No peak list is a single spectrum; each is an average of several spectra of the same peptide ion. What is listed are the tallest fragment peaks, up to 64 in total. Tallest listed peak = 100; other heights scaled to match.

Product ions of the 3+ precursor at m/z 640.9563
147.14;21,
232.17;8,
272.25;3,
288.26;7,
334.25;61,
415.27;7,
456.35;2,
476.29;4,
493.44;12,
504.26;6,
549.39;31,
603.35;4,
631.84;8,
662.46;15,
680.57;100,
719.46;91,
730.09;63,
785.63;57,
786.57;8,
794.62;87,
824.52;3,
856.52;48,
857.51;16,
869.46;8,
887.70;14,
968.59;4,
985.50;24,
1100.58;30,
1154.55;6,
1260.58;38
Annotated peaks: 232.17 is y_2; 334.25 is b_2; 493.44 is y_9 2+; 549.39 is y_5; 662.46 is y_6; 680.57 is y_12 2+; 719.46 is y_7; 730.09 is y_13 2+; 794.62 is y_14 2+; 856.52 is y_8; 857.51 is y_8 isotope; 887.70 is y_15 2+; 968.59 is y_9-NH3; 985.50 is y_9; 1100.58 is y_10; 1260.58 is y_11
Assignment: FWEVVC(+57.02)DEHGIDTTGR
Estimated confidence: very strong
Modifications: carbamidomethylation on C6 | Chemical formula: C83H121N23O28S | Explained intensity: 82% | Residues the ladder does not order: D12-T14, G15-R16

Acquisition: The sample was taken from Zea mays. Fragmentation mode: HCD. The fragment scans are low resolution (about ±0.5 m/z).